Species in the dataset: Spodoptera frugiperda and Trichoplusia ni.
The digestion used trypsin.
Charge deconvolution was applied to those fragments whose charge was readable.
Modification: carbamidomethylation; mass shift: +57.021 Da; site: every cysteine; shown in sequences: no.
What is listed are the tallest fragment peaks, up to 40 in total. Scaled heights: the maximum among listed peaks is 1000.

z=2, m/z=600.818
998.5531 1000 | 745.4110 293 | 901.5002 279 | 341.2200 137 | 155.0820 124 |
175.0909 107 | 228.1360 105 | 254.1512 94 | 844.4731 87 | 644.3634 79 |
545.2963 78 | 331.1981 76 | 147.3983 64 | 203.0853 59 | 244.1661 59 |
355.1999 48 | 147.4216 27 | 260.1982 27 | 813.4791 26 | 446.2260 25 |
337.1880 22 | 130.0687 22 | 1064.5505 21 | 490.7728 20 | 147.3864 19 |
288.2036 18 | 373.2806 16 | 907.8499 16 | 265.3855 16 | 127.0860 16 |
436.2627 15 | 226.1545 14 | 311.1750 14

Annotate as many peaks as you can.
244.1661 y2 +PK
331.1981 y3 +S
446.2260 y4 +N(deam)
545.2963 y5 +V
644.3634 y6 +V
745.4110 y7 +T
844.4731 y8 +V
901.5002 y9 +G
998.5531 y10 +P
203.0853 b2 +MA
226.1545 y2-H2O
490.7728 y10-H2O^2
175.0909 a2
127.0860 internal PG-CO
155.0820 internal PG
254.1512 internal PGV
355.1999 internal PGVT

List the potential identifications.
MAPGVTVVN(deam)SPK, probability 99%